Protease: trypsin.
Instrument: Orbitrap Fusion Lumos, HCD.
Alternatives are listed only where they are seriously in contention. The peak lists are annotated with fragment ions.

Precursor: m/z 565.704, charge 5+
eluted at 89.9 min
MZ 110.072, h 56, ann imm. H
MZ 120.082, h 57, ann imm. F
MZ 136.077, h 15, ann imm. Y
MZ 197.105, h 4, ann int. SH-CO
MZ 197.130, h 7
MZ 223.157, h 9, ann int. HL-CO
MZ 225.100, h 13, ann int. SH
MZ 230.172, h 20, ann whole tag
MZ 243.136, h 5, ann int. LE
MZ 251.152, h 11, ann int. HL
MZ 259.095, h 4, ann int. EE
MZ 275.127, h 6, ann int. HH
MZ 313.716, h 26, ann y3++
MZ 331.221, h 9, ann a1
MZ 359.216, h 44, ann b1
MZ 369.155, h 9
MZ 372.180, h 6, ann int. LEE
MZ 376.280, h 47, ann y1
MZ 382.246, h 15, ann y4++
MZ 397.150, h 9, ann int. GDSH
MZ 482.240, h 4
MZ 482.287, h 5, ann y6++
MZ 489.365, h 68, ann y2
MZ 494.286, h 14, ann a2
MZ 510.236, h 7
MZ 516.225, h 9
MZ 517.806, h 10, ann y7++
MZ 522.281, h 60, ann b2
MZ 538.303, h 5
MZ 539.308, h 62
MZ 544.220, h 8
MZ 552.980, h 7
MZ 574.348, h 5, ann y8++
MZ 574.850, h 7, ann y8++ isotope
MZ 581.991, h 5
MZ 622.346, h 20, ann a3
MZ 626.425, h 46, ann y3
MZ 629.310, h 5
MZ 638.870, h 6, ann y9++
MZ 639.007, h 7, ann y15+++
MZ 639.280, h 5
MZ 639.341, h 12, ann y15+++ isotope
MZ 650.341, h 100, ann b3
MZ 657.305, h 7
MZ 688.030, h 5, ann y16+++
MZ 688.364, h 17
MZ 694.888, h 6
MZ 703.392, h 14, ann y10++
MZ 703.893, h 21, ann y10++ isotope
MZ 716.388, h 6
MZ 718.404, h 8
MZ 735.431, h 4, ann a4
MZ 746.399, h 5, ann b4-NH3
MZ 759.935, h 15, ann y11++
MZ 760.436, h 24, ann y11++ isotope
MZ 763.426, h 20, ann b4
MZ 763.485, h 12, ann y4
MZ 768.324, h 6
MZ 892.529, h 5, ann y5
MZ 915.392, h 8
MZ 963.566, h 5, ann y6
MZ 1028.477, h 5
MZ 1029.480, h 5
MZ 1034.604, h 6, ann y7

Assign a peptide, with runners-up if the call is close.
- [+229.1629]-EYQIFGDSHLEEIAAEHHLK[+229.1629] - almost certain

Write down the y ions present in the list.
y1, y2, y3, y4, y5, y6, y7, y8, y9, y10, y11, y15 and y16.

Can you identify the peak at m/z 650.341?
The annotation at m/z 650.341 is b3, which stands for the first 3 residues (EYQ), charge 1+.

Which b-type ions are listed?
b1, b2, b3 and b4.